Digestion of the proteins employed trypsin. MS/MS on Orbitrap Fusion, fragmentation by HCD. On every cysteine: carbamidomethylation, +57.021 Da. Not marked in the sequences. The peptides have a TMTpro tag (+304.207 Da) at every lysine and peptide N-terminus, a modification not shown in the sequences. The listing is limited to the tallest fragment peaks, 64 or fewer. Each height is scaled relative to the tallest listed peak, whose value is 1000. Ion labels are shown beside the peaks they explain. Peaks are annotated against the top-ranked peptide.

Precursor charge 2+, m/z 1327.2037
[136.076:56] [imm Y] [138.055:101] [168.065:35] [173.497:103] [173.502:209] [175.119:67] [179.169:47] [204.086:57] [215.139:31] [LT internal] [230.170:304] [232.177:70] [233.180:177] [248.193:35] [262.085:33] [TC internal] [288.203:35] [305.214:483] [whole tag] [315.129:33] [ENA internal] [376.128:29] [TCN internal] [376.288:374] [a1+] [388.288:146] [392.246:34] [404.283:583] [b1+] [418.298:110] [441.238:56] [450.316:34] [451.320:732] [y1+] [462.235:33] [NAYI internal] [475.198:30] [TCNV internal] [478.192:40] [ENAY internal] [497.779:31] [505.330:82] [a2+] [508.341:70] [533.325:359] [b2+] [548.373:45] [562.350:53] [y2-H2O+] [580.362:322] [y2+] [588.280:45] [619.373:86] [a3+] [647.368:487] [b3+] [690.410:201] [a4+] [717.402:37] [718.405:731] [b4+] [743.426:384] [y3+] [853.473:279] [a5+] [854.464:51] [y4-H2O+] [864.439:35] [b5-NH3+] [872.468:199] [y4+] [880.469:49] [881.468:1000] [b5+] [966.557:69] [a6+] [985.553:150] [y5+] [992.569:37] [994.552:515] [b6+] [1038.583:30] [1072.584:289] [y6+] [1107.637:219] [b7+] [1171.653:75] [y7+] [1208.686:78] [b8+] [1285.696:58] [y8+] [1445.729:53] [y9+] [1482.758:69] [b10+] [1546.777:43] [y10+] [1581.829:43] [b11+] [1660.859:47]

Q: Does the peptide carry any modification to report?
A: Modifications to report: none.

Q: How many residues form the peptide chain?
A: A total of 17 residues.

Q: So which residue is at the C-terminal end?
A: Lysine, K.

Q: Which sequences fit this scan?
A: VENAYILTCNVSLEYEK
Reliability: 0.99

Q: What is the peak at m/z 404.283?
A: The peak at m/z 404.283 belongs to b1+, i.e. the first residue (V), charge 1+.

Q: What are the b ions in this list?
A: b1, b2, b3, b4, b5, b6, b7, b8, b10 and b11.

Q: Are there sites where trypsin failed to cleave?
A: No site was missed.